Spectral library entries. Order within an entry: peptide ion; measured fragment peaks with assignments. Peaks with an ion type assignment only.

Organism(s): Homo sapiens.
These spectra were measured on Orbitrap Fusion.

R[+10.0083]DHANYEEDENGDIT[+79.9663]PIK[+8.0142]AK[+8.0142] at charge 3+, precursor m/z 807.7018
136.074 34 Imm-Y
137.115 80 y1-H2O
155.125 24 y1
226.161 41 y2
241.079 15 internal EE-H2O
245.075 17 internal ED
259.089 11 internal EE
282.139 26 b2
302.641 77 b5 2+
344.258 13 y3-H2O
347.249 18 internal PIK[+8.0142]
362.268 34 y3
375.165 10 b6-H2O 2+
384.171 49 b6 2+
418.287 10 internal PIK[+8.0142]A
419.196 29 b3
440.181 11 b7-NH3 2+
448.691 69 b7 2+
462.237 9 a4
470.789 9 y9-H3PO4 2+
490.233 40 b4
513.212 33 b8 2+
561.715 11 b9-H2O 2+
562.217 12 b9-NH3 2+
570.725 85 b9 2+
572.401 100 y5
604.273 69 b5
635.242 29 b10 2+
655.437 39 y6-H3PO4
739.332 29 a6
749.322 11 b6-H2O
763.350 9 y13 2+
767.333 41 b6
768.521 20 y7-H3PO4
778.289 20 b13 2+
866.496 12 y7
868.376 15 a7
876.340 10 b15-H3PO4 2+
896.371 55 b7
940.564 34 y9-H3PO4
981.405 10 b17-H3PO4 2+
997.415 14 a8
1025.413 30 b8
1054.599 24 y10-H3PO4
1122.421 10 b9-H2O
1140.435 48 b9
Confidence: almost certain, 99%

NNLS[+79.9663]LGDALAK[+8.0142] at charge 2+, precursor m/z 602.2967
137.114 19 y1-H2O
155.125 26 y1
185.125 10 internal AL
200.138 12 internal NL-CO
201.096 11 a2
212.064 46 b2-NH3
226.161 44 y2
228.131 9 internal NL
229.090 92 b2
325.146 21 b3-NH3
339.246 12 y3
342.172 31 b3
357.171 12 internal LGDA
394.167 28 internal LS[+79.9663]L
410.279 33 y4
411.194 16 b4-H3PO4
496.285 15 y10-H3PO4 2+
525.303 13 y5
582.324 100 y6
695.406 36 y7
764.425 90 y8-H3PO4
862.402 31 y8
877.508 73 y9-H3PO4
Confidence: almost certain, 99%

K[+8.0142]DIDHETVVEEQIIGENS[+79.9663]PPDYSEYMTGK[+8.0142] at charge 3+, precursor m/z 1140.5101
136.075 8 Imm-Y
137.116 20 y1-H2O
155.126 13 y1
201.123 6 internal TV
212.148 38 y2
213.086 7 internal PD
229.117 11 internal DI
231.097 5 internal ET
240.097 8 internal EQ-H2O
241.081 19 internal EE-H2O
258.108 13 internal EQ
259.092 11 internal EE
301.114 6 internal GEN
310.139 8 internal PPD
313.195 57 y3
358.160 7 internal VEE
369.140 16 internal EEQ-H2O
371.191 5 internal EQI
387.151 18 internal EEQ
444.235 35 y4
473.741 8 b8 2+
480.253 11 b4
486.217 10 internal VEEQ
500.235 7 internal EEQI
523.272 8 b9 2+
587.794 23 b10 2+
599.298 7 b5-H2O
599.763 7 y10 2+
600.281 6 b5-NH3
607.299 37 y5
617.310 12 b5
639.283 5 y11-H2O 2+
643.308 8 b11-H2O 2+
648.288 61 y11 2+
652.317 28 b11 2+
682.797 22 y12-H3PO4 2+
689.276 6 internal PPDYSE
707.337 16 b12-H2O 2+
707.835 18 b12-NH3 2+
716.344 100 b12 2+
736.343 15 y6
739.820 20 y13-H3PO4 2+
746.355 18 b6
763.878 8 b13-H2O 2+
764.381 9 b13-H2O 2+ iso1
772.886 46 b13 2+
823.373 35 y7
824.363 19 y7 iso1
832.850 17 y15-H3PO4 2+
847.403 15 b7
889.394 8 y16-H3PO4 2+
928.453 15 b8-H2O
929.439 7 b8-NH3
946.466 44 b8
986.435 30 y8
1013.987 6 b18-H3PO4 2+
1027.518 7 b9-H2O
1045.538 44 b9
1084.428 6 y9-NH3
1101.462 12 y9
1174.581 22 b10
1198.512 35 y10
1277.556 10 y11-H2O
1295.565 97 y11
1303.616 18 b11
1364.588 16 y12-H3PO4
1431.673 23 b12
1478.622 10 y13-H3PO4
1544.758 20 b13
1657.842 12 b14
1664.686 9 y15-H3PO4
1762.661 8 y15
Confidence: almost certain, 99%